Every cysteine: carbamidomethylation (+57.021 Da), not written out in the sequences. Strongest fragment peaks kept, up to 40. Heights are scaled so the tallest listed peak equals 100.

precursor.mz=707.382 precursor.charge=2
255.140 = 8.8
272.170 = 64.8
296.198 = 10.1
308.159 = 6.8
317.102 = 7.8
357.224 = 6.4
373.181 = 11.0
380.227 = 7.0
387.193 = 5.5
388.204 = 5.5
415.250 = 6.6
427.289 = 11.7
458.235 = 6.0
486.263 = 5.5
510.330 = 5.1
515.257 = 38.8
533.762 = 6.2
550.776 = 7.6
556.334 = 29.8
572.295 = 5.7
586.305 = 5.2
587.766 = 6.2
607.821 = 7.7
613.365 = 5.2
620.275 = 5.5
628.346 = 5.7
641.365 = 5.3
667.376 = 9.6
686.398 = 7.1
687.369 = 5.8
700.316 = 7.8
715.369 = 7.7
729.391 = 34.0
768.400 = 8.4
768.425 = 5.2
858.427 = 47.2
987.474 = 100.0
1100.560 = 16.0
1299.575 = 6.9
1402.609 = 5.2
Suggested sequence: LSLLEETIQDPR
Assignment confidence: almost certain
Mods: none
Chemical formula: C61H104N16O22
Calculated monoisotopic mass: 1412.7511 Da
Backbone bonds with an ion: 8 of 11
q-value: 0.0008
Termini: one end was not made by the enzyme
Order not fixed by the main ion series: L1-L3, P11-R12
Fragment ions: 987.47 (y8+); 272.17 (y2+); 858.43 (y7+); 515.26 (y4+); 729.39 (y6+); 556.33 (b5+); 1100.56 (y9+); 427.29 (b4+); 296.20 (b3-H2O+); 667.38 (b6-H2O+); 550.78 (y9++); 628.35 (y5+); 387.19 (y3+); 768.43 (b7-H2O+)

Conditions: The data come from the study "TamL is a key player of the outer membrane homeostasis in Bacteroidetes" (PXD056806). The sample originates from Flavobacterium johnsoniae. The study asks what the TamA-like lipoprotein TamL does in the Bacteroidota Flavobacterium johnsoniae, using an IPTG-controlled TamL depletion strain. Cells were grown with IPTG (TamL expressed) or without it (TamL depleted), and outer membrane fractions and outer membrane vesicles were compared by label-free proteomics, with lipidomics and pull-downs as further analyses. Recorded for this sample: medium: CYE medium. Digestion enzyme: trypsin. Data were collected on timsTOF Pro.